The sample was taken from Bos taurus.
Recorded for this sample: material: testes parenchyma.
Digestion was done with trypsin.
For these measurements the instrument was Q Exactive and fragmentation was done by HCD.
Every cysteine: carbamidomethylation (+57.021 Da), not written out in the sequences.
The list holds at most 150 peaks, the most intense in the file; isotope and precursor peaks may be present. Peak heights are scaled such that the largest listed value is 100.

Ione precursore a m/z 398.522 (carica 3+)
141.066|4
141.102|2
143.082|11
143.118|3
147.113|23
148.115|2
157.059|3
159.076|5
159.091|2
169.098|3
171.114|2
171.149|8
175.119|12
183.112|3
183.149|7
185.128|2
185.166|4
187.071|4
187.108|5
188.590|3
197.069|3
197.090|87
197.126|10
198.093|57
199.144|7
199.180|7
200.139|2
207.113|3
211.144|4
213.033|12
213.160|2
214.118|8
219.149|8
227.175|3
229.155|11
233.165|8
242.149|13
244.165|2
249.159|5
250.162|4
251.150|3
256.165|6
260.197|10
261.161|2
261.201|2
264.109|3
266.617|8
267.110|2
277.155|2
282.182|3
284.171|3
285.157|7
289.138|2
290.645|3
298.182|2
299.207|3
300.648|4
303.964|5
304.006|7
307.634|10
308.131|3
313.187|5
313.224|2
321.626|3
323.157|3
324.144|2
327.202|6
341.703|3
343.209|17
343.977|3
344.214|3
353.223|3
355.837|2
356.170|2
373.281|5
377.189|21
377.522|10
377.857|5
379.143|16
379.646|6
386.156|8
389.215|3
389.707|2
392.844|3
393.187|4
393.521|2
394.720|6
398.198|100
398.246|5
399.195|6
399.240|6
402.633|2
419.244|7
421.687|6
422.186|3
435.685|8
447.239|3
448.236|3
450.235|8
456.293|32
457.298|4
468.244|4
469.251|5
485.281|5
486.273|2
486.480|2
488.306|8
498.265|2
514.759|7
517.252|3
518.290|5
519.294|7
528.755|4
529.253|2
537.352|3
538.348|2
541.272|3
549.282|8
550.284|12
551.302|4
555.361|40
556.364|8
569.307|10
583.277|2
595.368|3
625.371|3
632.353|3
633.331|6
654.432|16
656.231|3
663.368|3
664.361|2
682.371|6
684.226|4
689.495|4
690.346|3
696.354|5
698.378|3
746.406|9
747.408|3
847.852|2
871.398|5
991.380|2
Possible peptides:
  M(+15.99)EEYHDLLK: fairly high, 90%
Modifications: oxidation on M1
Formula: C52H80N12O18S
Monoisotopic mass: 1192.5434 Da
Matched intensity: 11%
Bond coverage: 6 of 8
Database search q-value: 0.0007
Organism: Bos taurus
Precursor neutral mass: 1192.544 Da
Residues the ladder does not order: M1-E3
Fragment annotation: [(147.11, "y1"), (377.19, "prec-CH4SO 3+"), (260.20, "y2"), (377.52, "prec-CH4SO 3+ isotope"), (450.24, "y7-H2O 2+"), (488.31, "y4"), (514.76, "y8-H2O 2+"), (394.72, "y6 2+"), (377.86, "prec-CH4SO 3+ 2nd isotope"), (373.28, "y3"), (313.19, "y5 2+"), (392.84, "prec-NH3 3+"), (625.37, "y5"), (261.20, "y2 isotope"), (148.12, "y1 isotope")]
Probably co-isolated: AAVVLPAR, 2+, precursor 398.76. Ions: b2 143.08, y1 175.12, b3 242.15, y3 343.21, y4 456.29, y5 555.36, y6 654.43